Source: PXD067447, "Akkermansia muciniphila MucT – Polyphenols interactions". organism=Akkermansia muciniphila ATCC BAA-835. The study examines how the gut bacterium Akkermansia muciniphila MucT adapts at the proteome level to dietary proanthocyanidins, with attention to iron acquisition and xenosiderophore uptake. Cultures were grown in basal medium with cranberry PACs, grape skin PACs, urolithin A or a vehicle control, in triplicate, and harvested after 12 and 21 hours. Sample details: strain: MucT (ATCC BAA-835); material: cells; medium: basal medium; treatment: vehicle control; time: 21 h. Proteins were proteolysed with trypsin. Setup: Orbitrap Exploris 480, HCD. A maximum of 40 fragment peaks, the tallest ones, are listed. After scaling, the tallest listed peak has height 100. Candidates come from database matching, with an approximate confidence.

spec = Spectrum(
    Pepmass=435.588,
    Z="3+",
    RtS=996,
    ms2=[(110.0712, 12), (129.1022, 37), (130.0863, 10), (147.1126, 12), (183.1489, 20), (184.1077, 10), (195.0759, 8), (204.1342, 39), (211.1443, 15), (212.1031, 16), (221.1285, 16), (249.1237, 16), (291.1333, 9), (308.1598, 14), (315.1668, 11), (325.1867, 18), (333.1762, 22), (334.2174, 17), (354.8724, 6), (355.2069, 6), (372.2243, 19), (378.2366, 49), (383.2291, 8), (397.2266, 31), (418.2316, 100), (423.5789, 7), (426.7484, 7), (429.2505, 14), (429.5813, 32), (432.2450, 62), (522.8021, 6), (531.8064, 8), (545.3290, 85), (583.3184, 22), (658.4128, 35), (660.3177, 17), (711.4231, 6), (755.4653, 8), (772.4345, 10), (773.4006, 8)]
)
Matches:
1) KYPSVKIGVEGK [very likely]
Intensity explained: 26%
Cleavages seen: 4 of 11
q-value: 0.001
Neutral mass: 1303.742 Da
Residues the ladder does not order: K1-G8
Labelled peaks:
ion	m/z
y4	432.2450
y2	204.1342
y1-H2O	129.1022
precursor-H2O+++	429.5813
y3	333.1762
y1	147.1126
y3-H2O	315.1668
y1-NH3	130.0863